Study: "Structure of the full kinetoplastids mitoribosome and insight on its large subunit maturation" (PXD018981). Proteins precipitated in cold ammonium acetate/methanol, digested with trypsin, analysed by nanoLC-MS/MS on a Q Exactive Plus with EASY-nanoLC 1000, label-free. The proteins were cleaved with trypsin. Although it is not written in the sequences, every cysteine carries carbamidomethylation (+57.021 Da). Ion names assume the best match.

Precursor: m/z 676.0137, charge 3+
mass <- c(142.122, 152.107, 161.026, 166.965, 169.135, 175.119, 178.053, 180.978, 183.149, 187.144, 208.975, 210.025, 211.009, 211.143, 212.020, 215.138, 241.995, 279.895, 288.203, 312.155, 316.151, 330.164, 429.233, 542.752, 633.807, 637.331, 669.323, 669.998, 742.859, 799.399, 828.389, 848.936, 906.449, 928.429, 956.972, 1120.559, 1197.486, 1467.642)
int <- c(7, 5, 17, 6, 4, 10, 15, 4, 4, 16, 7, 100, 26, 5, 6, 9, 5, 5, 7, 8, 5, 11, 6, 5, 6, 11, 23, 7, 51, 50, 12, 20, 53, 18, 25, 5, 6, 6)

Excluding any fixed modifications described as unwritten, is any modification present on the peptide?
None to report.

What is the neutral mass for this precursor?
From (m/z − 1.00728) × 3 we get 2025.019 Da.

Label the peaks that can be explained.
175.119 y1, 288.203 y2, 637.331 y5, 633.807 y10 2+, 669.323 y11 2+, 742.859 y12 2+, 799.399 y13 2+, 848.936 y14 2+, 906.449 y15 2+, 956.972 y16 2+, 215.138 b2, 330.164 b3, 429.233 b4, 312.155 b3-H2O, 187.144 a2, 316.151 int. TDV

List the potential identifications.
LTDVIFAETQRDGYELR
Probability correct: 99%